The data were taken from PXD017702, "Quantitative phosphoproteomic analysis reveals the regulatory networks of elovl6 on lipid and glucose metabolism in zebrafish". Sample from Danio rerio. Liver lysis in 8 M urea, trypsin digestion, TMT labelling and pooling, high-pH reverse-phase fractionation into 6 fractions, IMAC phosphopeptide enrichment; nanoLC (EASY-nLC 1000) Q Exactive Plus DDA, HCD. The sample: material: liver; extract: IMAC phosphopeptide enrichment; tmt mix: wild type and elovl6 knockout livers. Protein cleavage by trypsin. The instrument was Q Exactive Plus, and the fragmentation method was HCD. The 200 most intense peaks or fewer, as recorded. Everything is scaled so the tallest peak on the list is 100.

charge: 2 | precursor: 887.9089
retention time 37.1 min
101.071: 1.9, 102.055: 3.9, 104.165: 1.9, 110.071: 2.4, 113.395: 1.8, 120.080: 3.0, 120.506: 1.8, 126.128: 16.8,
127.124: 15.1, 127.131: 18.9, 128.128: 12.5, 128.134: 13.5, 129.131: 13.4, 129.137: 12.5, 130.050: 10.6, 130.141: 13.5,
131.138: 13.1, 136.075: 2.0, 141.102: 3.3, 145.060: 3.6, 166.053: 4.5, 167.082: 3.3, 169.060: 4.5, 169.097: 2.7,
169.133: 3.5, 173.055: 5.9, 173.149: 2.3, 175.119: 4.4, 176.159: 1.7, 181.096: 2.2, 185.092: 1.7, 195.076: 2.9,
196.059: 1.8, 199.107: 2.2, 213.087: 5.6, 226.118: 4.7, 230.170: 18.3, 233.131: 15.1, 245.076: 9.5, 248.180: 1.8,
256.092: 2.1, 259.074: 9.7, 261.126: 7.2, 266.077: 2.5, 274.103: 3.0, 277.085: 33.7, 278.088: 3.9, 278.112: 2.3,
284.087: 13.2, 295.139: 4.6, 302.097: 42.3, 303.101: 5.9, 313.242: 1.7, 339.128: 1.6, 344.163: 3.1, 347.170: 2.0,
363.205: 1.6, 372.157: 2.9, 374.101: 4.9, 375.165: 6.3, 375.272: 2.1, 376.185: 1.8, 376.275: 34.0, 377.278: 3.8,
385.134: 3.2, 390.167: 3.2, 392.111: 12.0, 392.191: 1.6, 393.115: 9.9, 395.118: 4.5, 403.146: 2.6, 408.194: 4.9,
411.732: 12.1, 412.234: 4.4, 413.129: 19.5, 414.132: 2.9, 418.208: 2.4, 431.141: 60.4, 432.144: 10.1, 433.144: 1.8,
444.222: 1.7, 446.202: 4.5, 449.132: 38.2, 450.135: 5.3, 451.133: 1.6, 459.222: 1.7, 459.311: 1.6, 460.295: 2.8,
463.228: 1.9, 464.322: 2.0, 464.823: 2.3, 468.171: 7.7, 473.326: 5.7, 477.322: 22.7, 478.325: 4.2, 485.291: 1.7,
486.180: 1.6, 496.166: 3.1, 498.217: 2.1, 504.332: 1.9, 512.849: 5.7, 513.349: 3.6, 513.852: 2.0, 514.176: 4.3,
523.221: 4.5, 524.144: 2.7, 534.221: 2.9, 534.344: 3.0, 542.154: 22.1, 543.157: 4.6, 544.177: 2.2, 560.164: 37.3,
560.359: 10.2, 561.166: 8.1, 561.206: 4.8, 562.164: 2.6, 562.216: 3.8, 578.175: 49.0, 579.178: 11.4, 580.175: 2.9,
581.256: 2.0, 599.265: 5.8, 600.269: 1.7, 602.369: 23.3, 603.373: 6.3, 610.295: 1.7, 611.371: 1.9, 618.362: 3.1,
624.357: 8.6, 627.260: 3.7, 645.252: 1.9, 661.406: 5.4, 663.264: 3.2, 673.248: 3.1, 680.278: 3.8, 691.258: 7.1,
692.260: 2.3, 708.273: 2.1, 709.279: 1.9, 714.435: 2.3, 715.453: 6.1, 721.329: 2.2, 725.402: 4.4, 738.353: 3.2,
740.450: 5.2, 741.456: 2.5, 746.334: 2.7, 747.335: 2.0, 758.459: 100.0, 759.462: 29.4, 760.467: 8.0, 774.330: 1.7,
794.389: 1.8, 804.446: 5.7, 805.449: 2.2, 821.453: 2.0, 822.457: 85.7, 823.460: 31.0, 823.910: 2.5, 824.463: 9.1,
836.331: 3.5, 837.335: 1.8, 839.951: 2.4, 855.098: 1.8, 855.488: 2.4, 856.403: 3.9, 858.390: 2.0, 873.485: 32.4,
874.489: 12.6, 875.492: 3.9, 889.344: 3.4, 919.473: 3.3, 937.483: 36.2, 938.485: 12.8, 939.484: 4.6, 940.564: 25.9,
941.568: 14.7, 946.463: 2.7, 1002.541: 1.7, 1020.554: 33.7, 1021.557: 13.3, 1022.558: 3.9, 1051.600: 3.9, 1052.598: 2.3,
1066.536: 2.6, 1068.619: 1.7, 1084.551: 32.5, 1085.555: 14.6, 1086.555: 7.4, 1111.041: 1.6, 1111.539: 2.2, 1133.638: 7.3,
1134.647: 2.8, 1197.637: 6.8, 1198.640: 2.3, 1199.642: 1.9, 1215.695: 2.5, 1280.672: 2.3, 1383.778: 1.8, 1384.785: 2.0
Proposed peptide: [Acetyl]-SGDEM[Oxidation]IFDPTM[Oxidation]TK[TMT6plex]
Estimated confidence: near certain
PTMs: acetylation on the N-terminus, oxidation on M5, oxidation on M11 and a TMT 6/10/11-plex tag on K13 | Monoisotopic mass: 1773.8004 Da | Precursor mass error: +1.6 ppm | Share of listed intensity explained: 76% | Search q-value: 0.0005 | Precursor neutral mass: 1773.803 Da
Ions assigned:
102.055 → a1
120.080 → Imm-F
126.128 → reporter ion
127.124 → reporter ion
127.131 → reporter ion
128.128 → reporter ion
128.134 → reporter ion
129.131 → reporter ion
129.137 → reporter ion
130.141 → reporter ion
131.138 → reporter ion
145.060 → internal-GD-CO
169.060 → b2-H2O
173.055 → internal-GD
181.096 → internal-PT-H2O
185.092 → internal-DP-CO
199.107 → internal-PT
213.087 → internal-DP
230.170 → intact tag
233.131 → internal-M[Oxidation]I-CO
245.076 → internal-DE
259.074 → internal-EM[Oxidation]-H2O
261.126 → internal-M[Oxidation]I
274.103 → a3
277.085 → internal-EM[Oxidation]
278.088 → internal-EM[Oxidation] isotope
284.087 → b3-H2O
302.097 → b3
303.101 → b3 isotope
372.157 → internal-EM[Oxidation]I-H2O
374.101 → internal-DEM[Oxidation]-H2O
376.185 → internal-IFD
376.275 → y1
377.278 → y1 isotope
390.167 → internal-EM[Oxidation]I
392.111 → internal-DEM[Oxidation]
403.146 → a4
408.194 → internal-M[Oxidation]IF
413.129 → b4-H2O
414.132 → b4-H2O isotope
431.141 → b4
432.144 → b4 isotope
433.144 → b4 2nd isotope
449.132 → internal-GDEM[Oxidation]
450.135 → internal-GDEM[Oxidation] isotope
459.311 → y2-H2O
460.295 → y2-NH3
477.322 → y2
478.325 → y2 isotope
514.176 → b5-CH4SO
523.221 → internal-M[Oxidation]IFD
560.164 → b5-H2O
560.359 → y3-CH4SO
561.166 → b5-H2O isotope
562.164 → b5-H2O 2nd isotope
578.175 → b5
579.178 → b5 isotope
624.357 → y3
627.260 → b6-CH4SO
661.406 → y4-CH4SO
663.264 → a6
673.248 → b6-H2O
691.258 → b6
692.260 → b6 isotope
725.402 → y4
758.459 → y5-CH4SO
759.462 → y5-CH4SO isotope
760.467 → y5-CH4SO 2nd isotope
774.330 → b7-CH4SO
804.446 → y5-H2O
805.449 → y5-H2O isotope
822.457 → y5
823.460 → y5 isotope
824.463 → y5 2nd isotope
873.485 → y6-CH4SO
874.489 → y6-CH4SO isotope
875.492 → y6-CH4SO 2nd isotope
919.473 → y6-H2O
937.483 → y6
938.485 → y6 isotope
939.484 → y6 2nd isotope
1020.554 → y7-CH4SO
1021.557 → y7-CH4SO isotope
1022.558 → y7-CH4SO 2nd isotope
1066.536 → y7-H2O
1084.551 → y7
1085.555 → y7 isotope
1086.555 → y7 2nd isotope
1133.638 → y8-CH4SO
1134.647 → y8-CH4SO isotope
1197.637 → y8
1198.640 → y8 isotope
1199.642 → y8 2nd isotope
1280.672 → y9-CH4SO